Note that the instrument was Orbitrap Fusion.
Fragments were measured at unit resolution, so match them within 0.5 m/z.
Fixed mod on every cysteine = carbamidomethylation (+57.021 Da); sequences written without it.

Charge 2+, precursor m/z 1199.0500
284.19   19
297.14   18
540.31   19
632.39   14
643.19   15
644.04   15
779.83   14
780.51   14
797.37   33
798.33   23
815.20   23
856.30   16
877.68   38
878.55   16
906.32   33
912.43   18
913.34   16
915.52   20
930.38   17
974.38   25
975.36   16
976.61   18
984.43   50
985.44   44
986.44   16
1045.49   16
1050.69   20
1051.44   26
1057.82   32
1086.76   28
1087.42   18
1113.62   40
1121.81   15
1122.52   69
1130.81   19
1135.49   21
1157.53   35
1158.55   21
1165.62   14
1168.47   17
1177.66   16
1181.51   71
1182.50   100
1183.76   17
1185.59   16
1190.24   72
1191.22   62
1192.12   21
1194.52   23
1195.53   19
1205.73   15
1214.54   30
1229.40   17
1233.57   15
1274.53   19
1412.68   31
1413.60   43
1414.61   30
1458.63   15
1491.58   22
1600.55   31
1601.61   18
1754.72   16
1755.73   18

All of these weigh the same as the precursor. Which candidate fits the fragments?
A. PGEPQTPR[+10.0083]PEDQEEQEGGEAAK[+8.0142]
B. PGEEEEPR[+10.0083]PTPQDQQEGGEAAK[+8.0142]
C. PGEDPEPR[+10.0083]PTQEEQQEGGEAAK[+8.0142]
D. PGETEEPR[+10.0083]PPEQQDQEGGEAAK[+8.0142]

D, i.e. PGETEEPR[+10.0083]PPEQQDQEGGEAAK[+8.0142].

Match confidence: 0.99
Annotated peaks:
  297.14 y3
  540.31 y6
  797.37 y8
  912.43 y9
  1168.47 y11
  1491.58 y14
  1754.72 y16
  877.68 y16++
  1057.82 y19++
  284.19 b3
  643.19 b6
  906.32 b8
  1229.40 b11
  1600.55 b14
  1190.24 precursor-H2O++
  1601.61 b14 isotope
  1755.73 y16 isotope